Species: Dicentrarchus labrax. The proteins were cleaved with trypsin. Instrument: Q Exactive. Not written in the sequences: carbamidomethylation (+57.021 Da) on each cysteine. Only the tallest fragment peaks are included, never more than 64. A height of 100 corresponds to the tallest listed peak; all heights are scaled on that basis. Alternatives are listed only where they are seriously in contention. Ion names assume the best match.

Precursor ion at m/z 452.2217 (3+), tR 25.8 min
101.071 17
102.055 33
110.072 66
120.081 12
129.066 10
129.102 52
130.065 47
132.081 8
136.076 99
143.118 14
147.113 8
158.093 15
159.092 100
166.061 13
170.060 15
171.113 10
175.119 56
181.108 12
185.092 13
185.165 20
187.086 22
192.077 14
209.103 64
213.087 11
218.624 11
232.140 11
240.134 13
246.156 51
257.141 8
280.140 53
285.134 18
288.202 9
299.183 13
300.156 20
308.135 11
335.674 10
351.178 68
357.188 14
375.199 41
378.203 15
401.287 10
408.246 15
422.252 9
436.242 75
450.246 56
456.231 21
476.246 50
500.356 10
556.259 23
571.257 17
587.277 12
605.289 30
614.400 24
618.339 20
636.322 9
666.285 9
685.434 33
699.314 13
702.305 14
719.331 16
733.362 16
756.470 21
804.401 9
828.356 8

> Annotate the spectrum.
175.12 (y1); 246.16 (y2); 375.20 (y3); 476.25 (y4); 605.29 (y5); 719.33 (y6); 209.10 (b2); 280.14 (b3); 351.18 (b4); 450.25 (b5); 636.32 (b6); 158.09 (y1-NH3); 357.19 (y3-H2O); 587.28 (y5-H2O); 702.31 (y6-NH3); 181.11 (a2); 422.25 (a5); 143.12 (internal AV-CO); 171.11 (internal AV); 102.06 (imm. E); 110.07 (imm. H); 159.09 (imm. W)

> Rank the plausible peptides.
- AHAAVWNETEAR: very high

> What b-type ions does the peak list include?
b2, b3, b4, b5 and b6.